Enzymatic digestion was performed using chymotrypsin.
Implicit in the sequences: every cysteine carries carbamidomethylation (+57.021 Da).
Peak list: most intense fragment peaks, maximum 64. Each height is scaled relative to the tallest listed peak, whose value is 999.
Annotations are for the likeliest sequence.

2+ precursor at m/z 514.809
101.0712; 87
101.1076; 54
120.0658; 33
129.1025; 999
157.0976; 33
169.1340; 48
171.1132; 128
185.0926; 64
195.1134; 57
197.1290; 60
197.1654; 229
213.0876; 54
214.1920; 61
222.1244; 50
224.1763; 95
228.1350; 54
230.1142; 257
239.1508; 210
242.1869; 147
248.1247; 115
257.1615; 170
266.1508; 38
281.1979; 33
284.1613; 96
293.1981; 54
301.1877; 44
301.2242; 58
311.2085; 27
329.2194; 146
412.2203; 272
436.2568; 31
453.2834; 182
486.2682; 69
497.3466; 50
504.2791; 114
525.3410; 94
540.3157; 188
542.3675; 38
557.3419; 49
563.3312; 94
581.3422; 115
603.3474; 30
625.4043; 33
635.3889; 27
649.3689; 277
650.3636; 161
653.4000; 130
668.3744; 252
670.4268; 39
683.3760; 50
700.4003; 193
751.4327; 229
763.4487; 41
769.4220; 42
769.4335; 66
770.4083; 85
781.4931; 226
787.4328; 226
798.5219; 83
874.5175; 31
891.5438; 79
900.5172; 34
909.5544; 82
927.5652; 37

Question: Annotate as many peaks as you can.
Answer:
- y1 +T, 120.0658
- y2 +Q, 248.1247
- y4 +QK, 504.2791
- y5 +V, 603.3474
- y6 +P, 700.4003
- y7 +S, 787.4328
- y8 +I, 900.5172
- b2 +KI, 242.1869
- b3 +S, 329.2194
- b5 +PV, 525.3410
- b6 +Q, 653.4000
- b7 +K, 781.4931
- b8 +Q, 909.5544
- y2-18, 230.1142
- y4-18, 486.2682
- y6-17, 683.3760
- y7-18, 769.4220
- y7-17, 770.4083
- b2-18, 224.1763
- b3-18, 311.2085
- b6-18, 635.3889
- b8-18, 891.5438
- a1, 101.1076
- a2, 214.1920
- a3, 301.2242
- a5, 497.3466
- a6, 625.4043
- internal-SPV-18, 266.1508
- internal-SPV, 284.1613
- internal-SPVQ, 412.2203
- internal-PVQK, 453.2834
- internal-PVQKQ, 581.3422
- immonium Q, 101.0712

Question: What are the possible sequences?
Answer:
1) KISPVQKQT [99%]